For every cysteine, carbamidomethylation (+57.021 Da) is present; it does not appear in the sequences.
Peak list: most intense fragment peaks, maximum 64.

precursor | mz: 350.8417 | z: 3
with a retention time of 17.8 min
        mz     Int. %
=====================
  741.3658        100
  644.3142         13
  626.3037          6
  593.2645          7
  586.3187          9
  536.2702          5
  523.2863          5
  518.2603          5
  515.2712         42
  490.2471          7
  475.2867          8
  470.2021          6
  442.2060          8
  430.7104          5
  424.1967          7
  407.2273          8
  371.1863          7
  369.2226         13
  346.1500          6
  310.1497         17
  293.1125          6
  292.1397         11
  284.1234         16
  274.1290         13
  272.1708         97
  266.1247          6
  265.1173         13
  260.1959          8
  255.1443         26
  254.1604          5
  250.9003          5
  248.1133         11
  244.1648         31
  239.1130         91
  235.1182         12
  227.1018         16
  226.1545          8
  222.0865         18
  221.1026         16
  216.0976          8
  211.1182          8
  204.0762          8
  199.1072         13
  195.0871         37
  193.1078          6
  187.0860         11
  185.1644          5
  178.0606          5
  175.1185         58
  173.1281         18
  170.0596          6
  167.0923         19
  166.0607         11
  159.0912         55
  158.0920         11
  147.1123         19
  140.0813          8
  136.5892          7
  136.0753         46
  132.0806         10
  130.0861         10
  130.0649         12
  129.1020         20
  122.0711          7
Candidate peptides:
  ATHPEGWPR, probability 99%
Elemental formula: C47H67N15O13; Calculated monoisotopic mass: 1049.5043 Da; Cleavages seen: 6 of 8; Source protein: Medium-chain fatty acid ethyl ester synthase/esterase 2 (EHT1, P38295)
Annotated peaks:
mz,ion
741.3658,y6
272.1708,y2
239.1130,internal-TH
175.1185,y1
159.0912,immonium W
515.2712,y4
255.1443,y2-NH3
310.1497,b3
284.1234,internal-PEG
227.1018,internal-PE
221.1026,internal-TH-H2O
199.1072,internal-PE-CO
644.3142,y5
235.1182,internal-HP
158.0920,y1-NH3
292.1397,b3-H2O
211.1182,internal-TH-CO
136.5892,y2++
371.1863,y6++
593.2645,b6
626.3037,y5-H2O
470.2021,internal-PEGW
430.7104,y7-H2O++
254.1604,y2-H2O

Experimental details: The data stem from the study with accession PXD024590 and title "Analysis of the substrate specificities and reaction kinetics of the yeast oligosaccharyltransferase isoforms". Derived from Saccharomyces cerevisiae. The sample: strain: BY4742 derivative; material: purified oligosaccharyltransferase complex; genotype: OST3 complex only (ost6 deletion, OST3 overexpression, OST4-1D4 tag); extract: tryptic peptides, EndoH deglycosylated. Digestion of the proteins employed trypsin. MS/MS on Q Exactive, fragmentation by HCD.